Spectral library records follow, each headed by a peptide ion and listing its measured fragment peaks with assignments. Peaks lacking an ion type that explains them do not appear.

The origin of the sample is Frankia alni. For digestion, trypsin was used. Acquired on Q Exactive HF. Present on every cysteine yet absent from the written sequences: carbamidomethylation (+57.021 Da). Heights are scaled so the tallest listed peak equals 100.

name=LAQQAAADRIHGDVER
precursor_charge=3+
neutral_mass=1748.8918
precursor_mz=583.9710
mz	Intensity	label
157.13	30	a2
175.12	31	y1
185.13	16	b2
200.10	10	internal-AQ
313.19	10	b3
403.23	26	y3
491.26	10	y8^2+
575.27	50	y5
619.82	47	y11^2+
655.33	100	y12^2+
710.85	9	y13-NH3^2+
719.36	75	y13^2+
774.88	47	y14-NH3^2+
783.40	33	y14^2+
818.92	35	y15^2+
Chance of being right: 0.99

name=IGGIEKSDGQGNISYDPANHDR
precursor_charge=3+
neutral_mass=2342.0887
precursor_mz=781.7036
mz	Intensity	label
171.11	5	b2
175.12	9	y1
228.13	11	b3
355.17	38	y6^2+
427.21	5	y3
537.74	6	y9^2+
541.25	6	y4
570.28	6	b12-NH3^2+
578.78	9	b12^2+
709.34	100	y6
824.36	19	y7
987.43	26	y8
1042.50	7	b11
1074.46	55	y9
1076.48	6	b21-NH3^2+
1156.55	9	b12
1634.77	5	b16
Chance of being right: 0.99

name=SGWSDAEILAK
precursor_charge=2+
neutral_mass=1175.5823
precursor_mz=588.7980
mz	Intensity	label
84.04	4	imm E-H2O
84.08	13	imm K-NH3
86.10	41	imm L/I
88.04	4	imm D
102.06	5	imm E
117.07	5	a2
129.10	29	y1-H2O
130.09	11	y1-NH3
145.06	9	b2
147.11	19	y1
159.09	100	imm W
200.14	8	y2-H2O
218.15	13	y2
244.11	7	internal-GW
316.11	5	internal-DAE
331.14	9	b3
331.23	14	y3
403.14	6	internal-SDAE
429.20	4	internal-DAEI
444.32	9	y4
508.25	6	y9-NH3^2+
573.36	4	y5
644.40	10	y6
759.42	13	y7
846.46	44	y8
Chance of being right: 0.99